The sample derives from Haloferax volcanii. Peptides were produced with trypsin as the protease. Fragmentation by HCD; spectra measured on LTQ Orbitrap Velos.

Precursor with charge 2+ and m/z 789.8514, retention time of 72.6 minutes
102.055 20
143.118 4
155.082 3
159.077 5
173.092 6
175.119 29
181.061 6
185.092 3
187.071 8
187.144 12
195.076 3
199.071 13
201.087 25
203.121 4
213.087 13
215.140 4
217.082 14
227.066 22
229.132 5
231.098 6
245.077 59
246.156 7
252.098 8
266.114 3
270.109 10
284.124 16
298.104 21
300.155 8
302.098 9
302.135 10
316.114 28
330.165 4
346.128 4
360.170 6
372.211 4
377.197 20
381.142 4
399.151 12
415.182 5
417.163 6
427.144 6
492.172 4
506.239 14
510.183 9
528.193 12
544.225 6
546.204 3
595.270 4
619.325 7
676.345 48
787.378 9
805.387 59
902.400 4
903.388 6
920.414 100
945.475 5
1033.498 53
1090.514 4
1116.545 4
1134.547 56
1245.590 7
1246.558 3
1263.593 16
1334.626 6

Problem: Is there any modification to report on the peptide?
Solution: No modifications to list.

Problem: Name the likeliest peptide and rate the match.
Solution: EDAETIDEGLEMAR [near certain, 99%]

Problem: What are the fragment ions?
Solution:
- 102.06: a1
- 159.08: internal-DA-CO
- 173.09: internal-AE-CO
- 175.12: y1
- 187.07: internal-DA
- 187.14: internal-TI-CO
- 201.09: internal-AE
- 213.09: internal-ET-H2O
- 215.14: internal-TI
- 217.08: a2
- 227.07: b2-H2O
- 229.13: y2-NH3
- 231.10: internal-ET
- 245.08: b2
- 246.16: y2
- 284.12: internal-AET-H2O
- 298.10: b3-H2O
- 300.16: internal-EGL
- 302.10: internal-DEG
- 302.14: internal-AET
- 316.11: b3
- 330.17: internal-TID
- 360.17: y3-NH3
- 377.20: y3
- 415.18: internal-IDEG
- 417.16: internal-DAET
- 427.14: b4-H2O
- 506.24: y4
- 528.19: b5-H2O
- 546.20: b5
- 619.33: y5
- 676.35: y6
- 787.38: y7-H2O
- 805.39: y7
- 902.40: y8-H2O
- 903.39: y8-NH3
- 920.41: y8
- 1033.50: y9
- 1116.55: y10-H2O
- 1134.55: y10
- 1246.56: y11-NH3
- 1263.59: y11
- 1334.63: y12